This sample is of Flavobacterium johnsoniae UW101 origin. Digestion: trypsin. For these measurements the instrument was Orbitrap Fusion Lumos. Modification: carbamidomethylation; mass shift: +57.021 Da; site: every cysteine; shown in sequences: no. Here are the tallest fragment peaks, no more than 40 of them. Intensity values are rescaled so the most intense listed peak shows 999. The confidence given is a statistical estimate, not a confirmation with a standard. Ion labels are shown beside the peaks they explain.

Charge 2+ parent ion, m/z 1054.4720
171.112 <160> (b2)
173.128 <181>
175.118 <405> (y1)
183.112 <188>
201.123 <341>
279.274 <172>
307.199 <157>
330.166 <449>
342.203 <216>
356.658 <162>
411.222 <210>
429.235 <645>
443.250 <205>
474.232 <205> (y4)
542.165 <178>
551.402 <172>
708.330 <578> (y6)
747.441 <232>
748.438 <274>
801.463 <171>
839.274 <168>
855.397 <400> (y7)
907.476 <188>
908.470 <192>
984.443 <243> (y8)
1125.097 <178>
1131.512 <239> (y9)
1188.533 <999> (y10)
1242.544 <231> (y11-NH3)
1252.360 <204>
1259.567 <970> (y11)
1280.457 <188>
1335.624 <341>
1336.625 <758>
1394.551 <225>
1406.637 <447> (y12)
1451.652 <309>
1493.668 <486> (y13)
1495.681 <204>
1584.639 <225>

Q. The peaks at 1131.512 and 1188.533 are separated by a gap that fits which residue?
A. gap=57.021; residue=glycine (G); residue mass=57.021

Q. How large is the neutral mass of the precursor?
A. The m/z less the proton mass (1.00728), all multiplied by 2, is 2106.929 Da.

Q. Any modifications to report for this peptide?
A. No modifications to list.

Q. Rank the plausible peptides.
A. LGGESGNSFAGFEFSFSPDR (prob. 99%)